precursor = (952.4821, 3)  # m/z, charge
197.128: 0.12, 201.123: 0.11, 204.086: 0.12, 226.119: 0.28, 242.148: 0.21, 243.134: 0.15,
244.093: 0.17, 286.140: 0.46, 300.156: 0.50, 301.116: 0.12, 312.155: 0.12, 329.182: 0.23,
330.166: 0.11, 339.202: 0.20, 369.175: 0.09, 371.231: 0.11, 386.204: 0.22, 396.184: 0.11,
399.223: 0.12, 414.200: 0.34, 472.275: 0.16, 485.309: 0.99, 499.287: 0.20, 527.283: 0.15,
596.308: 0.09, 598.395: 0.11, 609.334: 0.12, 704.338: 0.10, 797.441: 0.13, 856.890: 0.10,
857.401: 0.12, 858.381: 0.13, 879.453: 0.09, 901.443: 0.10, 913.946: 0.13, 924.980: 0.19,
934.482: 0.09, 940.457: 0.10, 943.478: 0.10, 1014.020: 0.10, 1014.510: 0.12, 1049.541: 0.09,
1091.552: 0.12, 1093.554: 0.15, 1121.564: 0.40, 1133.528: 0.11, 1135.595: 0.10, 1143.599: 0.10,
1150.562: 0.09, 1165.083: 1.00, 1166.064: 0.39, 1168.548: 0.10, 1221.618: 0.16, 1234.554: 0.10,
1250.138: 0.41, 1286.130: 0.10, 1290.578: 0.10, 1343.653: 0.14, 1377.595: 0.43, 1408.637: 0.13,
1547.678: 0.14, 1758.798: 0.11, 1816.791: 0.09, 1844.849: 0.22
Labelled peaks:
y4: 485.309
y5 +L: 598.395
y17++: 1014.020
y18++ +A: 1049.541
y20++ +GS: 1121.564
y21++ +S: 1165.083
y22++ +I: 1221.618
y23++ +G: 1250.138
b3 +LGD: 286.140
b5 +AG: 414.200
b6 +I: 527.283
y3-NH3: 371.231
b5-H2O: 396.184
b7-H2O: 596.308
a5: 386.204
a6: 499.287
int AGI: 242.148
int GDA: 244.093
int GDAG: 301.116
int AGIS: 329.182
int LPQ: 339.202
Putative IDs:
1. LGDAGISGSASILEDRDMDPWALPQLK: 90%
Chemical formula: C124H199N33O42S; Matched intensity: 49%; Cleavages seen: 9 of 26; Protein: Solute carrier family 34 member 3 (SLC34A3, G3MXY5); Protein positions: 25-51; Organism: Bos taurus; Measured neutral mass: 2854.424 Da; Order not shown by the fragments: L1-D3, G8-S9, S11-A22, P24-K27

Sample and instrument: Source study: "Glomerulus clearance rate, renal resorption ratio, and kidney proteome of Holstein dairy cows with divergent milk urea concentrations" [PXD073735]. Biological source: Bos taurus. The sample: strain: German Holstein; material: kidney cortex and medulla; medium: total mixed ration, 15% crude protein. The proteins had been digested by trypsin. Data acquired on Q Exactive HF.